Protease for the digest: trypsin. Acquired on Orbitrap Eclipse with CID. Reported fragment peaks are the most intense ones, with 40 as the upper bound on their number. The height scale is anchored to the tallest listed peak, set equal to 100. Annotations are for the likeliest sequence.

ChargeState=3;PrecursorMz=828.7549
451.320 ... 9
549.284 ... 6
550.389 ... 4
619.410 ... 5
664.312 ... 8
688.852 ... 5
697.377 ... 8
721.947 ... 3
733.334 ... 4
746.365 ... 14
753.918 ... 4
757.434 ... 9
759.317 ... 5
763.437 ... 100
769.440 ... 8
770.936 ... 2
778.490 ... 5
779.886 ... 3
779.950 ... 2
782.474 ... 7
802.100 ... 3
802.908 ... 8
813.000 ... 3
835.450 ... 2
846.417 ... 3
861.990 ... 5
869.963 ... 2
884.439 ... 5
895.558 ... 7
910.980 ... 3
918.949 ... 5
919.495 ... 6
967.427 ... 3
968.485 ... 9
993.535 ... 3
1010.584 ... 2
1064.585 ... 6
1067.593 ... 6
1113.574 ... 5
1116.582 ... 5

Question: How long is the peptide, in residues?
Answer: 12 amino acid residues.

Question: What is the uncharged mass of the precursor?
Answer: The calculation (m/z − 1.00728) × 3 returns 2483.243 Da.

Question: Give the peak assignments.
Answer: 451.320 [y1]; 550.389 [y2]; 993.535 [y5]; 770.936 [y7(2+)]; 910.980 [y9(2+)]; 968.485 [y10(2+)]; 549.284 [b2]; 664.312 [b3]; 688.852 [b6(2+)]; 746.365 [b7(2+)]; 802.908 [b8(2+)]; 884.439 [b9(2+)]; 619.410 [y3-H3PO4]; 782.474 [y4-H3PO4]; 895.558 [y5-H3PO4]; 1010.584 [y6-H3PO4]; 721.947 [y7-H3PO4(2+)]; 778.490 [y8-H3PO4(2+)]; 861.990 [y9-H3PO4(2+)]; 919.495 [y10-H3PO4(2+)]; 733.334 [b4-H3PO4]; 846.417 [b5-H3PO4]; 697.377 [b7-H3PO4(2+)]; 753.918 [b8-H3PO4(2+)]; 835.450 [b9-H3PO4(2+)]; 918.949 [b10-H3PO4(2+)]

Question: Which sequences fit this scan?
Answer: [+304.2071]-EDDS[+79.9663]IK[+304.2071]DIYS[+79.9663]VK[+304.2071], 0.99